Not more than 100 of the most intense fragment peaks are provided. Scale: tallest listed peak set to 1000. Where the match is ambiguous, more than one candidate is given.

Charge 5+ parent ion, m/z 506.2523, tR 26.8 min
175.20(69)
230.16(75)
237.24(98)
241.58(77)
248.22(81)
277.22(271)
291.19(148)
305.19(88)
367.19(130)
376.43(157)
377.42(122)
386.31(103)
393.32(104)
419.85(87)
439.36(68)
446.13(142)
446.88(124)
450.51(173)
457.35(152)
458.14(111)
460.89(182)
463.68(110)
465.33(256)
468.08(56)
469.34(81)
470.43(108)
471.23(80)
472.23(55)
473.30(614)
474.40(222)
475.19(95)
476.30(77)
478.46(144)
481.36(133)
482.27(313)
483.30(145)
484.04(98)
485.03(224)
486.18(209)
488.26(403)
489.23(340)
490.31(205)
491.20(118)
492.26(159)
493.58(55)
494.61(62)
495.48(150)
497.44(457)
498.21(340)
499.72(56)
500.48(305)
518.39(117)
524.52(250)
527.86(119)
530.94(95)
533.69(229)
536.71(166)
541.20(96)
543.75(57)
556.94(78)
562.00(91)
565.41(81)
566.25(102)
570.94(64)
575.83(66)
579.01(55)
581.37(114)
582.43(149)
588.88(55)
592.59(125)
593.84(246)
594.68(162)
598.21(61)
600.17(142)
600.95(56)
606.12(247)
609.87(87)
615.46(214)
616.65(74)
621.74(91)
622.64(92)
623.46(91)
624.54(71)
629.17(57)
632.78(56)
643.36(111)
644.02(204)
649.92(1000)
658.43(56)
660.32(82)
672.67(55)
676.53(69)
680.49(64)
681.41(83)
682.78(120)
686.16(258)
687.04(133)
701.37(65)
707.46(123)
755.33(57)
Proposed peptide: [TMT6plex]-HDVMAHVHTFGHC[Nethylmaleimide]C[Nethylmaleimide]PK[TMT6plex], probability 99%
Chemical formula: C106[13C]8H169N29[15N]2O28S3
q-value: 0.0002
Organism: Mus musculus
Order taken from the database: M4-H6, V7-H8, T9-G11, H12-C13
Matched peaks:
b1: 367.19
y1: 376.43
b6^2: 460.89
y2: 473.30
y2+i: 474.40
b2: 482.27
b11^3: 488.26
b8^2: 579.01
b3: 581.37
y13^3: 649.92
y3: 701.37

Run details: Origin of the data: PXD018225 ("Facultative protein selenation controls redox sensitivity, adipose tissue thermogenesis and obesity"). Sample species: Mus musculus. Digest: trypsin. These are CID spectra acquired on LTQ Orbitrap Velos. The fragment scans are low resolution (about ±0.5 m/z).